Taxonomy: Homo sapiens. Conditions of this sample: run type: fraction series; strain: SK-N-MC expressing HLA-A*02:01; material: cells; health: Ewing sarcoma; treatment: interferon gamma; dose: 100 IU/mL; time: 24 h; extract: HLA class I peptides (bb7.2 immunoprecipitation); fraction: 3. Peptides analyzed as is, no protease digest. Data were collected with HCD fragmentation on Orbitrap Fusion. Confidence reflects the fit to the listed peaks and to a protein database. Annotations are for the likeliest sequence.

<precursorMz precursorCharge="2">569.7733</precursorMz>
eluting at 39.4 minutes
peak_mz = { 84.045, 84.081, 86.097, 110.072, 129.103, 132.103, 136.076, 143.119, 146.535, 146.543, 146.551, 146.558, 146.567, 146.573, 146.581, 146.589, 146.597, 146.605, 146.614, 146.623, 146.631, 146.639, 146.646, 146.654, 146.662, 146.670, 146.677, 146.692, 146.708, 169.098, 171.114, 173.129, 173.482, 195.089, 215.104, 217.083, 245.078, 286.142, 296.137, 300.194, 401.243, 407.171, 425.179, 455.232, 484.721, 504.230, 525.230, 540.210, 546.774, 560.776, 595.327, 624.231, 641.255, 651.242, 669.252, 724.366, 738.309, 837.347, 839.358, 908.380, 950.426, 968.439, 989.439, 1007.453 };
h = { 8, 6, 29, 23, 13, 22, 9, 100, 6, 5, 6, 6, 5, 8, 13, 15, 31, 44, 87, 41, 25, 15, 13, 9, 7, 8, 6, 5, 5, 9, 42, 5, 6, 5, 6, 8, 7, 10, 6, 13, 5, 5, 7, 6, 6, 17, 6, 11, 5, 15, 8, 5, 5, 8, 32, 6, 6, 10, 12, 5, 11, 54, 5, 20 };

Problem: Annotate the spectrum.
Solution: 84.045 is Imm-E-H2O; 86.097 is Imm-L/I; 110.072 is Imm-H; 132.103 is y_1; 143.119 is a_2; 169.098 is int(PA); 171.114 is b_2; 195.089 is int(GH); 215.104 is int(VD); 217.083 is int(DE-CO); 245.078 is int(DE); 286.142 is b_3; 296.137 is int(GHT); 300.194 is y_3; 401.243 is y_4; 425.179 is int(EGHT); 484.721 is y_9++; 504.230 is b_10++; 560.776 is prec-H2O++; 595.327 is y_6; 724.366 is y_7; 738.309 is b_7; 839.358 is b_8; 950.426 is y_9-H2O; 968.439 is y_9; 989.439 is b_10-H2O; 1007.453 is b_10

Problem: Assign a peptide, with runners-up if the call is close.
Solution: AVDEEGHTPAL
Confidence in the match: 0.99

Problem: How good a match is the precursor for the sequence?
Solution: The theoretical m/z is 569.7724, which gives an error of +1.6 ppm.

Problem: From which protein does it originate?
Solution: Serine/threonine-protein phosphatase 6 regulatory ankyrin repeat subunit C (ANKRD52, Q8NB46), residues 989 to 999.

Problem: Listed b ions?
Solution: b2, b3, b7, b8 and b10.